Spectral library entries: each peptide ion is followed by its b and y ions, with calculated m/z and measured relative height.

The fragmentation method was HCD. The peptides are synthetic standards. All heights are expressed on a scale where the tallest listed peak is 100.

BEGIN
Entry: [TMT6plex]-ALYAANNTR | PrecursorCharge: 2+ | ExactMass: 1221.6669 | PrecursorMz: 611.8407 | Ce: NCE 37
m/z: 175.119; Int: 55 = y1
m/z: 276.167; Int: 15 = y2
m/z: 301.207; Int: 100 = b1
m/z: 390.210; Int: 7 = y3
m/z: 414.291; Int: 73 = b2
m/z: 504.252; Int: 7 = y4
m/z: 575.290; Int: 17 = y5
m/z: 577.355; Int: 65 = b3
m/z: 646.327; Int: 39 = y6
m/z: 648.392; Int: 79 = b4
m/z: 719.429; Int: 51 = b5
m/z: 809.390; Int: 55 = y7
m/z: 833.472; Int: 35 = b6
m/z: 922.474; Int: 58 = y8
m/z: 947.515; Int: 18 = b7
END

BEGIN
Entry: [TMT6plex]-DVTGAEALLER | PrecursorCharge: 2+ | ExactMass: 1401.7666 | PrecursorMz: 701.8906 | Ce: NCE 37
m/z: 175.119; Int: 88 = y1
m/z: 304.162; Int: 9 = y2
m/z: 345.197; Int: 90 = b1
m/z: 401.227; Int: 2 = y7(2+)
m/z: 417.246; Int: 8 = y3
m/z: 444.266; Int: 32 = b2
m/z: 530.330; Int: 8 = y4
m/z: 545.313; Int: 21 = b3
m/z: 601.367; Int: 50 = y5
m/z: 602.335; Int: 29 = b4
m/z: 673.372; Int: 43 = b5
m/z: 730.409; Int: 8 = y6
m/z: 801.446; Int: 10 = y7
m/z: 802.414; Int: 83 = b6
m/z: 858.468; Int: 26 = y8
m/z: 873.452; Int: 100 = b7
m/z: 959.516; Int: 45 = y9
m/z: 986.536; Int: 51 = b8
m/z: 1058.584; Int: 67 = y10
m/z: 1099.620; Int: 12 = b9
m/z: 1228.662; Int: 16 = b10
END

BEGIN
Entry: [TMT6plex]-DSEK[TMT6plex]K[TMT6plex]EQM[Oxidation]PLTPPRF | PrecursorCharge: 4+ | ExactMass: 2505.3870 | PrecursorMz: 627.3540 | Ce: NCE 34
m/z: 166.086; Int: 8 = y1
m/z: 258.650; Int: 6 = y4(2+)
m/z: 322.187; Int: 3 = y2
m/z: 345.197; Int: 30 = b1
m/z: 414.242; Int: 4 = y7(2+)
m/z: 419.240; Int: 6 = y3
m/z: 425.934; Int: 12 = b5(3+)
m/z: 432.229; Int: 3 = b2
m/z: 459.768; Int: 7 = b4(2+)
m/z: 468.948; Int: 51 = b6(3+)
m/z: 511.634; Int: 100 = b7(3+)
m/z: 516.293; Int: 64 = y4
m/z: 560.646; Int: 65 = b8(3+)
m/z: 592.997; Int: 8 = b9(3+)
m/z: 617.341; Int: 38 = y5
m/z: 630.692; Int: 25 = b10(3+)
m/z: 649.381; Int: 4 = y12(3+)
m/z: 664.374; Int: 20 = b11(3+)
m/z: 702.919; Int: 5 = b6(2+)
m/z: 721.406; Int: 5 = y14(3+)
m/z: 730.425; Int: 15 = y6
m/z: 766.948; Int: 9 = b7(2+)
m/z: 827.477; Int: 39 = y7
m/z: 840.466; Int: 3 = b8(2+)
END

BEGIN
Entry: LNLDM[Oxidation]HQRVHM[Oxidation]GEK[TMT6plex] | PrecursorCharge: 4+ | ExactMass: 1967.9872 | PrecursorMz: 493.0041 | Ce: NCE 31
m/z: 228.134; Int: 43 = b2
m/z: 341.218; Int: 1 = b3
m/z: 355.191; Int: 5 = y4(2+)
m/z: 376.276; Int: 19 = y1
m/z: 410.559; Int: 2 = y8(3+)
m/z: 423.721; Int: 13 = y5(2+)
m/z: 456.245; Int: 11 = b4
m/z: 473.255; Int: 10 = y6(2+)
m/z: 505.257; Int: 23 = y10(3+)
m/z: 505.318; Int: 3 = y2
m/z: 531.914; Int: 3 = b13(3+)
m/z: 543.599; Int: 32 = y11(3+)
m/z: 551.305; Int: 12 = y7(2+)
m/z: 562.340; Int: 34 = y3
m/z: 581.294; Int: 91 = y12(3+)
m/z: 615.335; Int: 22 = y8(2+)
m/z: 619.308; Int: 100 = y13(3+)
m/z: 683.864; Int: 13 = y9(2+)
m/z: 709.375; Int: 12 = y4
m/z: 757.382; Int: 4 = y10(2+)
m/z: 814.895; Int: 8 = y11(2+)
END

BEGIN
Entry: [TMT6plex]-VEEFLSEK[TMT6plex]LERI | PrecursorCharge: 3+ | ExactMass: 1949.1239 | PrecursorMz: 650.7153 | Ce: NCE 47
m/z: 132.102; Int: 4 = y1
m/z: 288.203; Int: 27 = y2
m/z: 329.239; Int: 39 = b1
m/z: 417.246; Int: 11 = y3
m/z: 444.297; Int: 7 = y5(2+)
m/z: 458.281; Int: 53 = b2
m/z: 530.330; Int: 7 = y4
m/z: 552.335; Int: 7 = y7(2+)
m/z: 587.324; Int: 100 = b3
m/z: 682.411; Int: 3 = y9(2+)
m/z: 710.908; Int: 11 = b8(2+)
m/z: 734.392; Int: 51 = b4
m/z: 767.450; Int: 3 = b9(2+)
m/z: 811.454; Int: 4 = y11(2+)
m/z: 831.971; Int: 8 = b10(2+)
m/z: 847.476; Int: 16 = b5
m/z: 934.508; Int: 6 = b6
m/z: 1063.551; Int: 7 = b7
m/z: 1103.662; Int: 12 = y7
m/z: 1363.815; Int: 4 = y9
END

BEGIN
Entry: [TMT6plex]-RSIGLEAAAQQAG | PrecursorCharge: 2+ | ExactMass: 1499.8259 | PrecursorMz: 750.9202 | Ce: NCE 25
m/z: 147.076; Int: 3 = y2
m/z: 275.135; Int: 11 = y3
m/z: 386.271; Int: 3 = b1
m/z: 403.194; Int: 5 = y4
m/z: 443.271; Int: 6 = b6(2+)
m/z: 474.231; Int: 2 = y5
m/z: 478.790; Int: 3 = b7(2+)
m/z: 514.309; Int: 12 = b8(2+)
m/z: 545.268; Int: 1 = y6
m/z: 549.827; Int: 17 = b9(2+)
m/z: 586.387; Int: 4 = b3
m/z: 613.856; Int: 39 = b10(2+)
m/z: 616.305; Int: 3 = y7
m/z: 677.886; Int: 100 = b11(2+)
m/z: 713.404; Int: 74 = b12(2+)
m/z: 756.493; Int: 4 = b5
m/z: 885.536; Int: 9 = b6
m/z: 956.573; Int: 6 = b7
m/z: 1027.610; Int: 10 = b8
m/z: 1098.647; Int: 13 = b9
m/z: 1226.705; Int: 13 = b10
END

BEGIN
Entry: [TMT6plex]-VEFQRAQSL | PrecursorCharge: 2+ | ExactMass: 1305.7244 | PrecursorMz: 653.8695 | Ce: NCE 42
m/z: 132.102; Int: 22 = y1
m/z: 219.134; Int: 21 = y2
m/z: 329.239; Int: 52 = b1
m/z: 347.193; Int: 3 = y3
m/z: 445.258; Int: 30 = b5(2+)
m/z: 458.281; Int: 100 = b2
m/z: 480.777; Int: 5 = b6(2+)
m/z: 544.806; Int: 12 = b7(2+)
m/z: 574.331; Int: 20 = y5
m/z: 588.322; Int: 8 = b8(2+)
m/z: 605.350; Int: 56 = b3
m/z: 702.389; Int: 6 = y6
m/z: 733.408; Int: 30 = b4
m/z: 849.458; Int: 24 = y7
m/z: 978.500; Int: 21 = y8
END

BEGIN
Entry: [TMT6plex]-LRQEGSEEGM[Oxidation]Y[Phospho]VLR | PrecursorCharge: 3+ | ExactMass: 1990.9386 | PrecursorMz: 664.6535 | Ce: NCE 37
m/z: 175.119; Int: 100 = y1
m/z: 250.181; Int: 20 = b2(2+)
m/z: 288.203; Int: 20 = y2
m/z: 314.211; Int: 8 = b3(2+)
m/z: 343.254; Int: 5 = b1
m/z: 378.732; Int: 30 = b4(2+)
m/z: 387.271; Int: 13 = y3
m/z: 407.243; Int: 10 = b5(2+)
m/z: 450.759; Int: 23 = b6(2+)
m/z: 499.355; Int: 6 = b2
m/z: 515.280; Int: 45 = b7(2+)
m/z: 579.801; Int: 60 = b8(2+)
m/z: 608.312; Int: 44 = b9(2+)
m/z: 630.301; Int: 29 = y4
m/z: 681.830; Int: 39 = b10(2+)
m/z: 803.345; Int: 19 = b11(2+)
m/z: 834.358; Int: 9 = y6
END

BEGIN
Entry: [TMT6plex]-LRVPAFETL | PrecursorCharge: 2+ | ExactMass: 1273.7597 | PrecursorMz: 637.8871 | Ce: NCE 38
m/z: 132.102; Int: 21 = y1
m/z: 233.150; Int: 49 = y2
m/z: 343.254; Int: 5 = b1
m/z: 348.242; Int: 6 = b4(2+)
m/z: 362.192; Int: 2 = y3
m/z: 383.760; Int: 19 = b5(2+)
m/z: 457.295; Int: 28 = b6(2+)
m/z: 499.355; Int: 16 = b2
m/z: 521.816; Int: 100 = b7(2+)
m/z: 572.340; Int: 32 = b8(2+)
m/z: 598.424; Int: 7 = b3
m/z: 677.350; Int: 5 = y6
m/z: 766.514; Int: 12 = b5
m/z: 776.419; Int: 1 = y7
m/z: 913.582; Int: 10 = b6
m/z: 932.520; Int: 4 = y8
m/z: 1042.625; Int: 15 = b7
m/z: 1143.672; Int: 3 = b8
END

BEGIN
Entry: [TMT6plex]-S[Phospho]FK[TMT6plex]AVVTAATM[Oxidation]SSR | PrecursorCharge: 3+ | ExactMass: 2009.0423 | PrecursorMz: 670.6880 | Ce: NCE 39
m/z: 175.119; Int: 83 = y1
m/z: 262.151; Int: 30 = y2
m/z: 349.183; Int: 19 = y3
m/z: 397.169; Int: 54 = b1
m/z: 451.251; Int: 66 = b3(2+)
m/z: 486.770; Int: 73 = b4(2+)
m/z: 536.304; Int: 100 = b5(2+)
m/z: 585.838; Int: 66 = b6(2+)
m/z: 597.266; Int: 7 = y5
m/z: 636.362; Int: 14 = b7(2+)
m/z: 668.303; Int: 14 = y6
m/z: 671.880; Int: 30 = b8(2+)
m/z: 707.399; Int: 33 = b9(2+)
m/z: 733.914; Int: 8 = y12(2+)
m/z: 739.340; Int: 10 = y7
m/z: 807.448; Int: 15 = y13(2+)
m/z: 840.388; Int: 22 = y8
m/z: 939.456; Int: 16 = y9
m/z: 1109.562; Int: 7 = y11
END